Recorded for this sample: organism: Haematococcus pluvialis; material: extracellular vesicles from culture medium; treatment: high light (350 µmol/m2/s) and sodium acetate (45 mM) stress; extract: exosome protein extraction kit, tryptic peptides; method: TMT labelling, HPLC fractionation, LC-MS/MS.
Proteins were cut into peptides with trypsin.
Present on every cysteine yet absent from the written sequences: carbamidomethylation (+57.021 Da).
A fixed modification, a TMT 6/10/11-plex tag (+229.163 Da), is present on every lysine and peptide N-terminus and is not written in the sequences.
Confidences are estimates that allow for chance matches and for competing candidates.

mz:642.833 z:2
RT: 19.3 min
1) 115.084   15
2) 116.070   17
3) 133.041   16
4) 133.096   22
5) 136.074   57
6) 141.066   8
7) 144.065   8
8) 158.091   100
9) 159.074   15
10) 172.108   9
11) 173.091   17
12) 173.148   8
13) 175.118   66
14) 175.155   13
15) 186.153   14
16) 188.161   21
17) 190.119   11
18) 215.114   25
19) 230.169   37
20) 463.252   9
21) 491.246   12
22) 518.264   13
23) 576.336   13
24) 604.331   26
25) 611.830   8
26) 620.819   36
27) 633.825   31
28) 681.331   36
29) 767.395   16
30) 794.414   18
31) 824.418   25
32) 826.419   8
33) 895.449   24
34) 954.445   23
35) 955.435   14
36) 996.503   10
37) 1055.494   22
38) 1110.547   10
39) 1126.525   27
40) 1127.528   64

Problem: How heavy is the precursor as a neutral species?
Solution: 1283.651 Da; that is (m/z − 1.00728) times 2.

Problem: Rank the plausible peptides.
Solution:
#1 TCLYGATGGR	99%

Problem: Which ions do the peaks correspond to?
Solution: y1 = 175.118, y6 = 518.264, y7 = 681.331, y8 = 794.414, y9 = 954.445, b2 = 491.246, b3 = 604.331, b4 = 767.395, b5 = 824.418, b6 = 895.449, b7 = 996.503, b9 = 1110.547, y1-NH3 = 158.091, y2-NH3 = 215.114, a2 = 463.252, a3 = 576.336, prec-H2O(2+) = 633.825, int(AT) = 173.091, immonium C(cam) = 133.041, immonium Y = 136.074, tag ion = 230.169

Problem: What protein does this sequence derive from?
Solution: glutamate synthase (ferredoxin) (A0A2K9RG53, Haematococcus lacustris), residues 1475 to 1484 (other genes whose proteins hold it: 1).

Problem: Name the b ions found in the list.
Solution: b2, b3, b4, b5, b6, b7 and b9.